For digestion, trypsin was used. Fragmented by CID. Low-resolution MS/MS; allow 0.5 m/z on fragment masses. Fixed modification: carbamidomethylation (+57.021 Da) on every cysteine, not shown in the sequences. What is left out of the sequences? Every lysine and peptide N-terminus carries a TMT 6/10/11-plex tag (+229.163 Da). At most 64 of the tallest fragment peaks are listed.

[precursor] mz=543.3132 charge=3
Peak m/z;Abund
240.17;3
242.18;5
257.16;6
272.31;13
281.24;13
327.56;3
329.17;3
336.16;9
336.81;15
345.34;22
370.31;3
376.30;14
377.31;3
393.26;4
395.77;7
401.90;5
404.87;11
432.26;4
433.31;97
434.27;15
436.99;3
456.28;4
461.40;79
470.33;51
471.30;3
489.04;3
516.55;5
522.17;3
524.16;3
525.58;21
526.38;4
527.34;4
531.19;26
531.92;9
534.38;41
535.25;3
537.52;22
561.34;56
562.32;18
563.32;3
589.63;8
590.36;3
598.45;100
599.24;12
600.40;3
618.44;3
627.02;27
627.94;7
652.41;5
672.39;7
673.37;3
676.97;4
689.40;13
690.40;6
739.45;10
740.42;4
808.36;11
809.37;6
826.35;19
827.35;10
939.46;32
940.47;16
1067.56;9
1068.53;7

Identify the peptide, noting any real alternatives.
1. FQFSSLQQGK: 0.99

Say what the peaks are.
281.24: y3 2+; 345.34: y4 2+; 376.30: y1; 401.90: y5 2+; 404.87: b5-H2O 2+; 433.31: y2; 434.27: y2 iso1; 461.40: b6-H2O 2+; 470.33: b6 2+; 534.38: b7 2+; 537.52: precursor-H2O 3+; 561.34: y3; 598.45: b8 2+; 627.02: b9 2+; 652.41: b3; 672.39: y4-NH3; 673.37: y4-NH3 iso1; 689.40: y4; 690.40: y4 iso1; 739.45: b4; 740.42: b4 iso1; 808.36: b5-H2O; 826.35: b5; 827.35: b5 iso1; 939.46: b6; 940.47: b6 iso1; 1067.56: b7; 1068.53: b7 iso1

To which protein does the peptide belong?
Major facilitator superfamily domain-containing protein 10 (MFSD10, Q14728), residues 301 to 310.

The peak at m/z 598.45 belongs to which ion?
The peak at m/z 598.45 comes from b8 2+, that is, the first 8 residues (FQFSSLQQ), charge 2+.